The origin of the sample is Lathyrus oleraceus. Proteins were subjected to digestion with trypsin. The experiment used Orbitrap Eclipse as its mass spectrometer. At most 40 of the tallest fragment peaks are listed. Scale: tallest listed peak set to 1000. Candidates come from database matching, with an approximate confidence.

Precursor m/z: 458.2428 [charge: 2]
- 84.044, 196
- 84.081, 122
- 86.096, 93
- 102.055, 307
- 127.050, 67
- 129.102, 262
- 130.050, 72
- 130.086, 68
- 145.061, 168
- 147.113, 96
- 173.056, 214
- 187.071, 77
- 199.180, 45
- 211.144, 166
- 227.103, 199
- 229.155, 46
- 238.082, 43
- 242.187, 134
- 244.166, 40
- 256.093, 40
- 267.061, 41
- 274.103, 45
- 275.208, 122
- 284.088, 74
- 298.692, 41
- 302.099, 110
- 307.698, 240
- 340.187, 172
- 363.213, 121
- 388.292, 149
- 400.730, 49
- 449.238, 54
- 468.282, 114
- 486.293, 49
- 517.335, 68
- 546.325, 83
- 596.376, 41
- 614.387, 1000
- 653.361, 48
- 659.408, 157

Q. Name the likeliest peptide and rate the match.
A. DGEPELKK
Certainty: almost certain, 99%

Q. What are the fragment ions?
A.
84.044,imm E-H2O
84.081,imm K-NH3
86.096,imm L/I
102.055,imm E
129.102,y1-H2O
130.086,y1-NH3
145.061,a2
147.113,y1
173.056,b2
187.071,internal GE
227.103,internal EP
242.187,internal LK
274.103,a3
275.208,y2
284.088,b3-H2O
298.692,y5-H2O^2
302.099,b3
307.698,y5^2
340.187,internal PEL
363.213,y6-H2O^2
388.292,y3
400.730,y7^2
449.238,precursor-H2O^2
468.282,internal PELK
517.335,y4
596.376,y5-H2O
614.387,y5

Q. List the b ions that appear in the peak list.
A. b2 and b3.